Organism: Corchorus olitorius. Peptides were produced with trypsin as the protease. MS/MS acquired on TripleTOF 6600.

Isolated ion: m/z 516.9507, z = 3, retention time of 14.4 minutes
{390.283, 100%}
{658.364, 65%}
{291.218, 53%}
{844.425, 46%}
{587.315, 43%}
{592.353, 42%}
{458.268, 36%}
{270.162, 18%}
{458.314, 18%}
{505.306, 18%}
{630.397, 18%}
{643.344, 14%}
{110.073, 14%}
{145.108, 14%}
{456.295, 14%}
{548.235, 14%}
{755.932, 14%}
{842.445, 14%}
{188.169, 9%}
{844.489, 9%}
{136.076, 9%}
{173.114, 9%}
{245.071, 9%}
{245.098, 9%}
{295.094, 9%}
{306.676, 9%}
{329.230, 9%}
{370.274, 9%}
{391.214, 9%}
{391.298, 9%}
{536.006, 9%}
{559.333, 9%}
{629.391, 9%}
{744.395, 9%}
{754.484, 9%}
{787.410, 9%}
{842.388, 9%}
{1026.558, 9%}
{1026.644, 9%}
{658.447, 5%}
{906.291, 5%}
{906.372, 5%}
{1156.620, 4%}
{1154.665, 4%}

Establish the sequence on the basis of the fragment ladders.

The 3+ precursor at m/z 516.9507 corresponds to a neutral mass of 1547.830 Da.

y ladder (C-terminus first), start = water + proton (19.018):
y1 291.218: +272.200 = K(+144.10)
y2 390.283: +99.065 = V
y3 505.306: +115.023 = D
y4 592.353: +87.047 = S
From the last y ion to the whole peptide (MH+): 956.48 = a gap, left open

b series | from N-terminus | start H+ (1.007):
b2 329.230: +328.223 = tentatively A + L/I, after taking off the terminal +144.10, order unknown
b3 458.268: +129.038 = E
b4 587.315: +129.047 = E
b5 658.364: +71.049 = A
b6 787.410: +129.046 = E
b7 844.425: +57.015 = G

From b 844.425, y 592.353 and the neutral mass: 113.07 = L/I

Sequence with mass gaps: [gap 328.223]EEAEGLSDVK(itraq4). Read L as L or I.

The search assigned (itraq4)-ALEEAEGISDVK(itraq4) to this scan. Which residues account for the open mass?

The gap of 328.223 is (itraq4)-AL, calculated 328.223.
Whole peptide: calculated 1547.829 Da, measured 1547.830.

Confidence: 99%
Ion assignments:
145.108	intact tag
291.218	y(1)
329.230	b(2)
390.283	y(2)
458.268	b(3)
505.306	y(3)
587.315	b(4)
592.353	y(4)
658.364	b(5)
787.410	b(6)
844.425	b(7)
1026.558	b(9)-H2O